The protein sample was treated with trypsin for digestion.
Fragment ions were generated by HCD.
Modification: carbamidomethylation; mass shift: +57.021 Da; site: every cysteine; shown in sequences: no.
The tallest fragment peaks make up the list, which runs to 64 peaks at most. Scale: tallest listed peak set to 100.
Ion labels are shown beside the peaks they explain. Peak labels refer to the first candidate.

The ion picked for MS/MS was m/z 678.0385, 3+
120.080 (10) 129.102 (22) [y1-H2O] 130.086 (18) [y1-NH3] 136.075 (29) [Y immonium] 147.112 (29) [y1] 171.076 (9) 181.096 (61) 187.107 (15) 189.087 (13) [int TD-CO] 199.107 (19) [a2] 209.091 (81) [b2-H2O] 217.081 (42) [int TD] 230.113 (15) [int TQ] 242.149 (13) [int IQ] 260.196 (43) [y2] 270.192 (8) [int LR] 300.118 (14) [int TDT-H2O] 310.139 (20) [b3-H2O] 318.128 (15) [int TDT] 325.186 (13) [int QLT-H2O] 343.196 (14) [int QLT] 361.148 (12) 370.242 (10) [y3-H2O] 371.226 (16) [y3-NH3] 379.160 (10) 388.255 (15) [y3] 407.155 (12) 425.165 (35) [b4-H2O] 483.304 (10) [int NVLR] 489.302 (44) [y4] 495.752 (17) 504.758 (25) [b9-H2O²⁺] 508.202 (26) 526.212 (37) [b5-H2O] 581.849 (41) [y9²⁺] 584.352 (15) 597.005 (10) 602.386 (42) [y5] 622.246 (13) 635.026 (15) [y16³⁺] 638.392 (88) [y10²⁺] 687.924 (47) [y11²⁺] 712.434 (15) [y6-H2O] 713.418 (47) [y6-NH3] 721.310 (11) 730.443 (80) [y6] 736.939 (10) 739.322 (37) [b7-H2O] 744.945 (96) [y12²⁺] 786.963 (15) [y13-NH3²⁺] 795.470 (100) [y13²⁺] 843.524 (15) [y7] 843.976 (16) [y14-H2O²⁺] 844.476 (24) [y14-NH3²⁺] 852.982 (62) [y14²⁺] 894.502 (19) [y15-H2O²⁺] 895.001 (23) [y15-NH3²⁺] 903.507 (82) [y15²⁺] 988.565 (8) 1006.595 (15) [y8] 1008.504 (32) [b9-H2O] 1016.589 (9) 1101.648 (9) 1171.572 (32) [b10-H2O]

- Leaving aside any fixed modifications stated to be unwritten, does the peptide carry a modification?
  No, none to report.

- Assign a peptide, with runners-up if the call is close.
  #1 EPTDTNVLRYIQLTQLK (0.99)